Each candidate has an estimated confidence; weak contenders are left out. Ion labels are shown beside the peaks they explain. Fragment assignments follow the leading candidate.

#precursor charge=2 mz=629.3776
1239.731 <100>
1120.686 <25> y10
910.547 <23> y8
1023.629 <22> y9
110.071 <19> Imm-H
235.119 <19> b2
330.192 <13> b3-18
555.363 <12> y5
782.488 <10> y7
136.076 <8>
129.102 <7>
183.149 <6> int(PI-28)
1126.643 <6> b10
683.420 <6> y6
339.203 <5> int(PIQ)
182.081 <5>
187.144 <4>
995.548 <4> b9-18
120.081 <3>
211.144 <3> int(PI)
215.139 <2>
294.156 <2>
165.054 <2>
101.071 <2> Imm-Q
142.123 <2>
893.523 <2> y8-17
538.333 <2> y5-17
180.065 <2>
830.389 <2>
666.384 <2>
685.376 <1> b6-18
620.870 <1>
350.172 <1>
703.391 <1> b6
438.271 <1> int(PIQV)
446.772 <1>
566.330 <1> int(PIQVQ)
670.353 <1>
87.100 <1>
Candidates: {"HPIQVQPGRIL": 0.99}
Chemical formula: C57H96N18O14
Explained intensity: 56%
Backbone bonds with an ion: 7 of 10
Protein: Phosphorylase b kinase regulatory subunit alpha, liver isoform (PHKA2, P46019)
Position in protein: 469-479
Residues the ladder does not order: P7-I10

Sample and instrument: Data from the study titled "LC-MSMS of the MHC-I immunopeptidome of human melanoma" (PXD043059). The sample is from Homo sapiens. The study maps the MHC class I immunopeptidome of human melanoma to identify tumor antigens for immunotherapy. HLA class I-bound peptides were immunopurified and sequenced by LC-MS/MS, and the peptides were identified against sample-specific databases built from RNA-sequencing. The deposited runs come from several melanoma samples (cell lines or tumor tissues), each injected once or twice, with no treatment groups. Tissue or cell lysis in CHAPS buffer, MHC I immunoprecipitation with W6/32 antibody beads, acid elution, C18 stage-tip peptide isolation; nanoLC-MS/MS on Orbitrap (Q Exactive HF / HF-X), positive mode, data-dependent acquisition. Recorded for this sample: extract: MHC class I immunoprecipitated peptides. Proteolytic digestion was not part of the sample preparation.